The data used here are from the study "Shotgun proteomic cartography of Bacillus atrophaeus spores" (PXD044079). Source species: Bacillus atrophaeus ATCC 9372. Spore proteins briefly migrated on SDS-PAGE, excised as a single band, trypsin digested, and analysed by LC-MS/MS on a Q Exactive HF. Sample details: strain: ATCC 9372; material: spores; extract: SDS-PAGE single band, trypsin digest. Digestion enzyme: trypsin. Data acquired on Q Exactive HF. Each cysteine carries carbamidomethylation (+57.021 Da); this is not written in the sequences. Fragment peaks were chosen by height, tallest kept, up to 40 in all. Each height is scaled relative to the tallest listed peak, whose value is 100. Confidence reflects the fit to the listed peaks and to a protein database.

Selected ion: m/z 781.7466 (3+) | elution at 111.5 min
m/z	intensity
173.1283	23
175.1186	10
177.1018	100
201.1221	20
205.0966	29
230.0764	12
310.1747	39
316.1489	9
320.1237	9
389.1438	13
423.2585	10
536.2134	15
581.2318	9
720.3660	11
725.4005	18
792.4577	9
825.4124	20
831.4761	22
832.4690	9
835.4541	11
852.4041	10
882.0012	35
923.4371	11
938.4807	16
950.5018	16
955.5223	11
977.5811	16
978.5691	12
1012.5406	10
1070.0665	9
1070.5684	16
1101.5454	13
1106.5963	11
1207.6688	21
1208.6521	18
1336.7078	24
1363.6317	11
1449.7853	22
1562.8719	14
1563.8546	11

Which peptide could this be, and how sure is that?
GFDNFTVLLETEGKQQLIYK [0.99]

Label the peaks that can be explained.
- 173.13: int(TV-28)
- 177.10: a2
- 201.12: int(TV)
- 205.10: b2
- 230.08: int(DN)
- 310.17: y2
- 320.12: b3
- 423.26: y3
- 581.23: b5
- 725.40: y12^2
- 792.46: y6
- 831.48: y14^2
- 882.00: y15^2
- 955.52: y16^2
- 977.58: y8
- 1012.54: y17^2
- 1070.07: y18^2
- 1070.57: y18^2 13C
- 1207.67: y10
- 1336.71: y11
- 1449.79: y12
- 1562.87: y13

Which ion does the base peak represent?
m/z 177.1018, ion a2, the first 2 residues (GF), charge 1+, minus CO.

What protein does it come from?
RNA-binding protein Hfq (hfq, A0ABM5LWJ5), residues 37 to 56.